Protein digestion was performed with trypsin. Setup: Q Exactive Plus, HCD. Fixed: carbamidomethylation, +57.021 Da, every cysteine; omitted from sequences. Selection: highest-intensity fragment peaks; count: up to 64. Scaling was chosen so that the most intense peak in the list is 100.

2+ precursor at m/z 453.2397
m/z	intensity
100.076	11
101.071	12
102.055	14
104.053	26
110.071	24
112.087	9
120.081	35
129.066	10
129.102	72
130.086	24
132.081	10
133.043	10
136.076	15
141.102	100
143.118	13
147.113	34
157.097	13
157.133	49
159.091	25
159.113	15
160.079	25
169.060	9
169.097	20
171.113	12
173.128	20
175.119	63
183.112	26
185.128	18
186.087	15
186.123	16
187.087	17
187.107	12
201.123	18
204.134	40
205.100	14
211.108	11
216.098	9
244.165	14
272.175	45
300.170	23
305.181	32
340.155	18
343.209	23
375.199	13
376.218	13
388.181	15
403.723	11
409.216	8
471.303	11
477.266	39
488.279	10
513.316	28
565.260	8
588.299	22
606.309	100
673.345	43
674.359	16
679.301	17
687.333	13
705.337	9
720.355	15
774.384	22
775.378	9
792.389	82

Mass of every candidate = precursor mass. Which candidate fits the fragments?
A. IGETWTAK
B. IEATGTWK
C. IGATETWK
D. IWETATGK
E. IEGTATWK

D, IWETATGK. Tally of matched b and y ions: 3 for A, 2 for B, 3 for C, 8 for D and 2 for E.

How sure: 0.99
Matched peaks:
102.06	imm(E)
129.10	y1-H2O
130.09	y1-NH3
147.11	y1
159.09	imm(W)
186.12	y2-H2O
187.11	y2-NH3
204.13	y2
272.18	a2
300.17	b2
305.18	y3
376.22	y4
388.18	y7-NH3^2
477.27	y5
588.30	y6-H2O
606.31	y6
774.38	y7-H2O
792.39	y7